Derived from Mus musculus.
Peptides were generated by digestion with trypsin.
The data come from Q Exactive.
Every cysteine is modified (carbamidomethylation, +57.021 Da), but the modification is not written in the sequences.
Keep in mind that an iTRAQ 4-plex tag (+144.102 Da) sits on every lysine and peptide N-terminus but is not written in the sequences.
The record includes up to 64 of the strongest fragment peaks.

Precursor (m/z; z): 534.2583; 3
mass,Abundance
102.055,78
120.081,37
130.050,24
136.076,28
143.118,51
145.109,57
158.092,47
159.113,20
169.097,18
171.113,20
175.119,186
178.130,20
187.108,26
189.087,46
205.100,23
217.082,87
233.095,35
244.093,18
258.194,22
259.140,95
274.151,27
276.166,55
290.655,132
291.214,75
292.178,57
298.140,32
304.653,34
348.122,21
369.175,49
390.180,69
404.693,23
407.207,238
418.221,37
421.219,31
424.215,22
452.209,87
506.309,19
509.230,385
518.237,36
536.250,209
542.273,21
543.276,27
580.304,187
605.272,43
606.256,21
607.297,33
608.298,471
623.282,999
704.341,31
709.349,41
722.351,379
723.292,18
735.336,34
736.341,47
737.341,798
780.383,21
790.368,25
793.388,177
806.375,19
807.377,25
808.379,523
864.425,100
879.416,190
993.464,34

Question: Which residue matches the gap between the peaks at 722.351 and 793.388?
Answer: The residue mass of alanine (A) is 71.037, which matches the gap of 71.037.

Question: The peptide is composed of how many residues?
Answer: 13 residues in total.

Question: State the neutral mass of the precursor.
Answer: Neutral mass: 1599.753 Da; formula: (m/z − 1.00728) × 3.

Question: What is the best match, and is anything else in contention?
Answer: FCGVEAAVSEMTR
Conf.: near certain, 99%

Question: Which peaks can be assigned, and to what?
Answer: [(175.119, "y1"), (276.166, "y2"), (407.207, "y3"), (536.250, "y4"), (623.282, "y5"), (722.351, "y6"), (793.388, "y7"), (864.425, "y8"), (993.464, "y9"), (292.178, "b1"), (452.209, "b2"), (509.230, "b3"), (608.298, "b4"), (737.341, "b5"), (808.379, "b6"), (879.416, "b7"), (158.092, "y1-NH3"), (259.140, "y2-NH3"), (390.180, "y3-NH3"), (518.237, "y4-H2O"), (605.272, "y5-H2O"), (606.256, "y5-NH3"), (704.341, "y6-H2O"), (790.368, "b6-H2O"), (424.215, "a2"), (580.304, "a4"), (709.349, "a5"), (780.383, "a6"), (143.118, "internal AV-CO"), (159.113, "internal VS-CO"), (169.097, "internal VS-H2O"), (171.113, "internal AV"), (187.108, "internal VS"), (189.087, "internal SE-CO"), (205.100, "internal MT-CO"), (217.082, "internal SE"), (233.095, "internal MT"), (348.122, "internal SEM"), (102.055, "immonium E"), (120.081, "immonium F"), (145.109, "intact tag")]

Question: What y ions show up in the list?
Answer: y1, y2, y3, y4, y5, y6, y7, y8 and y9.

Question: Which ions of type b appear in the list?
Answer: b1, b2, b3, b4, b5, b6 and b7.

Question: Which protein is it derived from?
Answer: Phosphoserine phosphatase (Psph, Q99LS3), residues 37 to 49.

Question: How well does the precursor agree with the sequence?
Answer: Calculated m/z: 534.2575; error: +1.5 ppm.